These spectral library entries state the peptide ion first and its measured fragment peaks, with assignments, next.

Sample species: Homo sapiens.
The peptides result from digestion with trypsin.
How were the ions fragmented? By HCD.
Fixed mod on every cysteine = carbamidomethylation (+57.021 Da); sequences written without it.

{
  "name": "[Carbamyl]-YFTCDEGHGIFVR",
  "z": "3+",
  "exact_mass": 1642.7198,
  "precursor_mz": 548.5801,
  "peaks": [[1189.536, 17.8, "y10"], [1029.510, 35.2, "y9"], [1017.403, 6.0], [946.528, 14.7], [914.480, 24.5, "y8"], [908.532, 8.0], [888.462, 7.1], [785.441, 35.8, "y7"], [780.396, 12.5], [775.368, 18.0], [758.357, 6.2], [736.899, 6.1], [728.420, 24.0, "y6"], [719.329, 37.9, "y12^2+"], [710.324, 24.0, "y12-H2O^2+"], [700.238, 8.4], [650.789, 17.2], [645.796, 100.0, "y11^2+"], [636.790, 19.9, "y11-H2O^2+"], [595.273, 64.2, "y10^2+"], [591.361, 62.7, "y5"], [586.761, 14.2, "y10-NH3^2+"], [586.265, 9.9, "y10-H2O^2+"], [574.473, 13.0], [571.339, 17.2], [539.312, 7.4], [535.322, 18.8], [534.338, 9.0, "y4"], [528.236, 10.8], [515.259, 22.6, "y9^2+"], [506.246, 6.3], [495.300, 6.1], [476.267, 9.7], [473.888, 9.1], [461.386, 26.9], [458.253, 15.9], [457.745, 12.2, "y8^2+"], [448.741, 7.9, "y8-H2O^2+"], [421.255, 32.3, "y3"], [420.172, 9.2], [405.190, 7.2], [393.223, 10.5, "y7^2+"], [377.111, 9.9, "TCD internal"], [364.713, 15.9, "y6^2+"], [362.320, 8.6], [354.145, 7.2, "b2"], [350.760, 6.0], [346.251, 10.2], [311.139, 10.3], [309.122, 9.3], [283.143, 37.5], [276.064, 8.5, "CD internal"], [274.187, 9.7, "y2"], [262.084, 9.7, "TC internal"], [249.159, 8.7], [249.123, 8.4, "FT internal"], [249.071, 7.8], [230.077, 7.4], [221.128, 14.6, "FT-CO internal"], [221.076, 17.6], [215.138, 7.1], [207.076, 49.3, "b1"], [183.188, 11.1], [180.084, 8.7]]
}
Assignment confidence: secure